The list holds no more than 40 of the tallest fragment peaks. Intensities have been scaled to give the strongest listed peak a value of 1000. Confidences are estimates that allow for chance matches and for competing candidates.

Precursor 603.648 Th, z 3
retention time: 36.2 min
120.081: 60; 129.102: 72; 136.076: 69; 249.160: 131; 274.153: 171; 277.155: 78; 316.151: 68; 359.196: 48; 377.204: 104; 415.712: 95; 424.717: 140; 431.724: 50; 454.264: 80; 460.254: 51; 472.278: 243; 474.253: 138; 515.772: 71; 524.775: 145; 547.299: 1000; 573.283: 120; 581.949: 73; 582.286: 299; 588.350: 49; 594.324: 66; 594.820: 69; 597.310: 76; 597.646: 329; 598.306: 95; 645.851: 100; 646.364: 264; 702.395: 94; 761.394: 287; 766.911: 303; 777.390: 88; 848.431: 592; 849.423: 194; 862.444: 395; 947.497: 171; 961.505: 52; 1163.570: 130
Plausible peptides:
1. FSRVDATAVTDVPFQR	strong, 90%
Modifications: none
Calculated mass: 1807.9217 Da
Share of listed intensity explained: 70%
Assignments:
547.299  y4+
848.431  b8+
862.444  y7+
597.646  precursor-H2O+++
582.286  b11++
761.394  y6+
646.364  y5+
274.153  y4++
947.497  b9+
524.775  b10++
424.717  b8++
474.253  b9++
1163.570  b11+
573.283  b11-H2O++
415.712  b8-H2O++
777.390  b7+
515.772  b10-H2O++
316.151  VTD internal
120.081  imm. F
961.505  y8+
431.724  y7++

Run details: Conditions of this sample: run type: standard. Note that fragmentation was by HCD. Material: synthetic peptides.